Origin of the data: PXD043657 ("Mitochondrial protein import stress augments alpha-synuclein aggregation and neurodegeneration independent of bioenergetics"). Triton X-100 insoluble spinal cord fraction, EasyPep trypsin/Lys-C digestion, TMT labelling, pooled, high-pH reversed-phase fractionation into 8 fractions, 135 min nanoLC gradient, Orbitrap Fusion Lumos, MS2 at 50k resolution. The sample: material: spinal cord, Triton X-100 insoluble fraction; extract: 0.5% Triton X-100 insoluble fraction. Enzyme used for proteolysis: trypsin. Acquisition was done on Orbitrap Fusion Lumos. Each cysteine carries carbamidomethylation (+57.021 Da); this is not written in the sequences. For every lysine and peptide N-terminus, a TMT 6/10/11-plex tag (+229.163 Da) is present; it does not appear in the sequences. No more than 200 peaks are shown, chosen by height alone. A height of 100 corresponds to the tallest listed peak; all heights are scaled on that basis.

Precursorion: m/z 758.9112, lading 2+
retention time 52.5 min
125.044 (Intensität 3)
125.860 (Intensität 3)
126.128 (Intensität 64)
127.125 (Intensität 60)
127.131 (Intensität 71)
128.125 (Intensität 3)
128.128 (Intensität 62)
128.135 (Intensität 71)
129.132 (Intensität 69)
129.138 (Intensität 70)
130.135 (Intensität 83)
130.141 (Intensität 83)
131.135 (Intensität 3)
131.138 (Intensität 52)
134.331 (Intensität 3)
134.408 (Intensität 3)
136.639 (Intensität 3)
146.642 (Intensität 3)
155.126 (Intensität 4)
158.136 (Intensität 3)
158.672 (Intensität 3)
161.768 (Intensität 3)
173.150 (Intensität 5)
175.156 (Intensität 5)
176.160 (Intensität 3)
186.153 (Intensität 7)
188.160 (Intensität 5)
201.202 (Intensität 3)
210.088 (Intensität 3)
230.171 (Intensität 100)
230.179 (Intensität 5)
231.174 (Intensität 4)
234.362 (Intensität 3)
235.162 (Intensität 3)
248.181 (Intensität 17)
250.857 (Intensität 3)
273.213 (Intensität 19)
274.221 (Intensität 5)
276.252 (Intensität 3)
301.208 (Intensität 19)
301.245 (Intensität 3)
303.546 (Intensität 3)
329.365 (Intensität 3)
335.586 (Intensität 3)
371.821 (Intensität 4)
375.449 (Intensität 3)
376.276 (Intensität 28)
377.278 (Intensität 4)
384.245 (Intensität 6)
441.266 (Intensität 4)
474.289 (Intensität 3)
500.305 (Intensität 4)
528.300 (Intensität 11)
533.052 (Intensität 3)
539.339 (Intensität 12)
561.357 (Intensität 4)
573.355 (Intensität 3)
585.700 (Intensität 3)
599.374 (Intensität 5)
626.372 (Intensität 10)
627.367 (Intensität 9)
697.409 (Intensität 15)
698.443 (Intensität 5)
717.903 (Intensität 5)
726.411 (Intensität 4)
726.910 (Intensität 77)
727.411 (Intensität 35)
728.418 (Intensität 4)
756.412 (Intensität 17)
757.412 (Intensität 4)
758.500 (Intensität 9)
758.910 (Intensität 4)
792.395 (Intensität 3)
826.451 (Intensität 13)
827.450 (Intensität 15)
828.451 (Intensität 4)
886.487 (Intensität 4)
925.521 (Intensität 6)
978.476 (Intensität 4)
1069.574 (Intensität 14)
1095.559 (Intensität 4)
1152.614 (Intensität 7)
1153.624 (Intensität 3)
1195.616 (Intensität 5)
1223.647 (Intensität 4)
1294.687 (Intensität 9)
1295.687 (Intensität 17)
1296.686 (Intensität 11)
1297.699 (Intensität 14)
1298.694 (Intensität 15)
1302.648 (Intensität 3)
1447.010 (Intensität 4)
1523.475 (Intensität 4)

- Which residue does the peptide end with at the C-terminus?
  K (lysine).

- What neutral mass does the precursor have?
  From (m/z − 1.00728) × 2 we get 1515.808 Da.

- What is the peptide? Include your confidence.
  AM(ox)GSVEASYK
Confidence in the match: 99%
Other contenders: none

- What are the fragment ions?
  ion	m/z
y1+	376.276
y2+	539.339
y3+	626.372
y4+	697.409
y5+	826.451
y6+	925.521
y8+	1069.574
b1+	301.208
b8+	978.476
y9-CH4SO+	1152.614
b2-CH4SO+	384.245
b3-CH4SO+	441.266
b4-CH4SO+	528.300
b5-CH4SO+	627.367
b6-CH4SO+	756.412
b7-CH4SO+	827.450
a1+	273.213
prec-CH4SO++	726.910
prec++	758.910
tag ion	230.171
reporter	126.128
reporter	127.125
reporter	127.131
reporter	128.125
reporter	128.128
reporter	128.135
reporter	129.132
reporter	129.138
reporter	130.135
reporter	130.141
reporter	131.135
reporter	131.138
tag ion M+1	231.174
y1+ M+1	377.278
prec-CH4SO++ M+1	727.411
b6-CH4SO+ M+1	757.412
b7-CH4SO+ M+1	828.451
y9-CH4SO+ M+1	1153.624

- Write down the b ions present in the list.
  b1 and b8.

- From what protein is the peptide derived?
  Isoform M1 of Pyruvate kinase PKM (Pkm, P52480-2), residues 413 to 422.